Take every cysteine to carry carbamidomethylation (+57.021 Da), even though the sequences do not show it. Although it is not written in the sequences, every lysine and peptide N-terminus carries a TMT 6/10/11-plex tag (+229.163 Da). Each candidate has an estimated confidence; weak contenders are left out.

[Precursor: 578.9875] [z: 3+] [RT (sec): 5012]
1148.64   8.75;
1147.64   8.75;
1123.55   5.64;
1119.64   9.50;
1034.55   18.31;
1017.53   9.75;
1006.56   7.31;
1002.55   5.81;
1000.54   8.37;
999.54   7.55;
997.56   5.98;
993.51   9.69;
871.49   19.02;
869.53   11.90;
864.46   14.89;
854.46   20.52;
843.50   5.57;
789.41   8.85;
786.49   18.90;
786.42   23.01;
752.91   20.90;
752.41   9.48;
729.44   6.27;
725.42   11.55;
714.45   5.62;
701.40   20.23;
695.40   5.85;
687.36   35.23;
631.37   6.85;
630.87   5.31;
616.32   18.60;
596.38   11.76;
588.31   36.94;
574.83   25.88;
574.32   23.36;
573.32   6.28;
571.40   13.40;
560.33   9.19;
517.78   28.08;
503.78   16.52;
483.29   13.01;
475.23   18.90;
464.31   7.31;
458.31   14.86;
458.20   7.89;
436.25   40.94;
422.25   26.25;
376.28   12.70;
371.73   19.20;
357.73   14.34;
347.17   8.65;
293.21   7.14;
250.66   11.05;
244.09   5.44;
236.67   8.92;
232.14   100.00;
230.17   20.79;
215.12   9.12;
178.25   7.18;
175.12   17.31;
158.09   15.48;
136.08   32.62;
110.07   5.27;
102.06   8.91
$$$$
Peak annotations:
mz,ion
175.12,y1 +R
232.14,y2 +G
347.17,y3 +D
475.23,y4 +Q
588.31,y5 +L
701.40,y6 +L
864.46,y7 +Y
993.51,y8 +E
250.66,b2(2+) +RN
371.73,b4(2+) +IE
871.49,b5 +E
436.25,b5(2+)
1034.55,b6 +Y
517.78,b6(2+)
1147.64,b7 +L
574.32,b7(2+)
630.87,b8(2+) +L
752.41,b10(2+) +QD
158.09,y1-NH3
215.12,y2-NH3
458.20,y4-NH3
483.29,b2-NH3
596.38,b3-NH3
725.42,b4-NH3
854.46,b5-NH3
1017.53,b6-NH3
843.50,a5
1006.56,a6
1119.64,a7
573.32,precursor-NH3(3+)
244.09,internal-QD
102.06,immonium E
136.08,immonium Y
230.17,tag ion
574.83,b7(2+) isotope
631.37,b8(2+) isotope
1148.64,b7 isotope
ID: RNIEEYLLQDGR
Confidence: 99%
Other candidates: none
Modified residues: only the fixed ones
Formula: C72[13C]4H124N21[15N]O24
Error: +8.3 ppm
Explained intensity: 66%
Cleavages seen: 9 of 11
Protein match: Adenosylhomocysteinase (ahcY, B8G010)
Organism: Desulfitobacterium hafniense
Precursor neutral mass: 1733.941 Da
Residues whose order the peaks leave open: R1-N2, I3-E4

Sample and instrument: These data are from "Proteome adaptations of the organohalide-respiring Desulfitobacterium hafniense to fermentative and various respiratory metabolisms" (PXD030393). The sample was prepared from Desulfitobacterium hafniense DCB-2. Recorded for this sample: strain: DCB-2; material: cells; extract: OFF-Gel peptide fraction; fraction: 02. The digesting enzyme was trypsin. These are HCD spectra acquired on Orbitrap Fusion Lumos.